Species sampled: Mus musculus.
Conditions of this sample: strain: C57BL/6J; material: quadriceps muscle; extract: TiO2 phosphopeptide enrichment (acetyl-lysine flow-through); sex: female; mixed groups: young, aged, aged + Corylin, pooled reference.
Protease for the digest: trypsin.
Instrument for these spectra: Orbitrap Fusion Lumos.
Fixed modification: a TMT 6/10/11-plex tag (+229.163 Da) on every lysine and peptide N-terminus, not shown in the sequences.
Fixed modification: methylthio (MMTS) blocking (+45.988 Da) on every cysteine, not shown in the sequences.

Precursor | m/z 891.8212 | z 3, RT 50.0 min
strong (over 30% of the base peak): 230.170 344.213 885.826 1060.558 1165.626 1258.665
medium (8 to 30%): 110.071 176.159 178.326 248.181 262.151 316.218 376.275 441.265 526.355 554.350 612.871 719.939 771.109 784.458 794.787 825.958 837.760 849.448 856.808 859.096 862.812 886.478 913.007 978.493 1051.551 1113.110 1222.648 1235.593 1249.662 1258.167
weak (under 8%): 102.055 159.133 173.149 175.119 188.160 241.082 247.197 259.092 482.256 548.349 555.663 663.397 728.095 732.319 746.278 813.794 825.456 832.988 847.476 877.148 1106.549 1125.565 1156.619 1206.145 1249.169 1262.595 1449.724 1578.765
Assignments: y6 849.448 | y7 +E 978.493 | y8 +Q 1106.549 | y9 +E 1235.593 | y11 +TI 1449.724 | y12 +E 1578.765 | y15++ +PSK 1060.558 | y17++ +PL 1165.626 | b1 +N 344.213 | b2 +P 441.265 | b3 +L 554.350 | b6++ +PSK 548.349 | b7++ +E 612.871 | b8++ +T 663.397 | b9++ +I 719.939 | b10++ +E 784.458 | b12++ +QE 913.007 | y15-H2O++ 1051.551 | y17-H2O++ 1156.619 | a1 316.218 | a3 526.355 | p-H2O+++ 885.826 | E immonium 102.055 | intact tag 230.170
Suggested sequence: NPLPSKETIEQEKQ(+0.98)AGES
P(correct): 90%
Modified residues: deamidation on Q14; Formula: C107[13C]12H196N25[15N]3O40; Share of listed intensity explained: 53%; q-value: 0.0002; Taxon: Mus musculus; Measured neutral mass: 2672.442 Da; Residues the ladder does not order: P4-K6, K13-S18